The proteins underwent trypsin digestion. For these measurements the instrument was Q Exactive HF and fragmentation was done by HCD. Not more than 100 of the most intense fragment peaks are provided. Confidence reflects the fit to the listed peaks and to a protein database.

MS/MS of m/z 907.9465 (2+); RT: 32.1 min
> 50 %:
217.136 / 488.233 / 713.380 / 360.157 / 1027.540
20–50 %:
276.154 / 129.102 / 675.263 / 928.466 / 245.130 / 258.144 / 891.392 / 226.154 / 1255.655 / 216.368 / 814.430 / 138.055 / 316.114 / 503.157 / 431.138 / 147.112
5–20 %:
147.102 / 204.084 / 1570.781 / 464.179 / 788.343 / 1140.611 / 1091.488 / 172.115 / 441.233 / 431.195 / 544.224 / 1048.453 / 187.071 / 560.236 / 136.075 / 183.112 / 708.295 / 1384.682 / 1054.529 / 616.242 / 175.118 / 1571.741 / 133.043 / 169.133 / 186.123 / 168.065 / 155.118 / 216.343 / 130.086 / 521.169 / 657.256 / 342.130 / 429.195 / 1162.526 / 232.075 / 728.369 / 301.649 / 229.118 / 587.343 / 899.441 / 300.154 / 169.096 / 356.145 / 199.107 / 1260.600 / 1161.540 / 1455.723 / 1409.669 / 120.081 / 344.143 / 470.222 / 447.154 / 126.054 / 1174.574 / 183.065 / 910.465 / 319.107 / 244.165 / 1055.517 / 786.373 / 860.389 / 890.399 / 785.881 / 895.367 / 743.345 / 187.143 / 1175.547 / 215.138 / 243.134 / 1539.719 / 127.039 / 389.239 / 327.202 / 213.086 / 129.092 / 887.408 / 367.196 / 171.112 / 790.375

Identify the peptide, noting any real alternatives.
MLDAEDIVNTPKPDEK (confident, 99%)

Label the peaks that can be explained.
147.112 y1 +K | 276.154 y2 +E | 488.233 y4 +PD | 713.380 y6 +PK | 814.430 y7 +T | 928.466 y8 +N | 1027.540 y9 +V | 1140.611 y10 +I | 1255.655 y11 +D | 1384.682 y12 +E | 1455.723 y13 +A | 728.369 y13++ | 785.881 y14++ +D | 245.130 b2 +ML | 360.157 b3 +D | 431.195 b4 +A | 560.236 b5 +E | 675.263 b6 +D | 788.343 b7 +I | 887.408 b8 +V | 1539.719 b14 | 129.102 y1-H2O | 130.086 y1-NH3 | 258.144 y2-H2O | 470.222 y4-H2O | 910.465 y8-H2O | 657.256 b6-H2O | 217.136 a2 | 899.441 parent-NH3++ | 171.112 internal TP-CO | 187.071 internal DA | 199.107 internal TP | 213.086 internal PD | 226.154 internal PK | 229.118 internal LD | 300.154 internal LDA | 316.114 internal DAE | 327.202 internal IVN | 342.130 internal PDE | 429.195 internal LDAE | 431.138 internal DAED

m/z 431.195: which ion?
That peak, m/z 431.195, is b4: the first 4 residues (MLDA), charge 1+.

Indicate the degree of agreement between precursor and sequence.
The calculated m/z is 907.9457, so the error is +0.9 ppm.

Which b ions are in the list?
b2, b3, b4, b5, b6, b7, b8 and b14.